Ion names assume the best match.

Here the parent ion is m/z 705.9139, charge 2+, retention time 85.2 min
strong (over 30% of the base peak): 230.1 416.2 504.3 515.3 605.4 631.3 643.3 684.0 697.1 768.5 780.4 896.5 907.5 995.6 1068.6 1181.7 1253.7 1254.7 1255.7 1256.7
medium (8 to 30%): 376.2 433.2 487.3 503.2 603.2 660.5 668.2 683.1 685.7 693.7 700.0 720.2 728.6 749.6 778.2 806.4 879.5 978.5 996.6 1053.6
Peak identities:
y1 376.2
y2 433.2
y3 504.3
y4 605.4
y5 768.5
y6 896.5
y7 995.6
b1 416.2
b2 515.3
b3 643.3
b4 806.4
b5 907.5
b6 978.5
a2 or y3-NH3 487.3
a5 or y6-NH3 879.5
p-H2O^2 697.1
y7 13C 996.6
Hits:
1. (+229.16)-WVQYTAGK(+229.16) (highly likely)
Modified residues: a TMT 6/10/11-plex tag on the N-terminus and a TMT 6/10/11-plex tag on K8 | Elemental formula: C61[13C]8H105N13[15N]2O16 | Mass error: +4.2 ppm | Share of listed intensity explained: 48% | Backbone bonds with an ion: 7 of 7 | Protein: Nesprin-1 (SYNE1, Q8NF91) | Organism: Homo sapiens | Neutral mass: 1409.813 Da | Order not shown by the fragments: none

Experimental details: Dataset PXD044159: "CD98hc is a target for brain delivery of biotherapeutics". Sample organism: Homo sapiens. enzyme=trypsin. Fragment spectra were generated by CID and measured on Orbitrap Fusion. The fragment scans are low resolution (about ±0.5 m/z).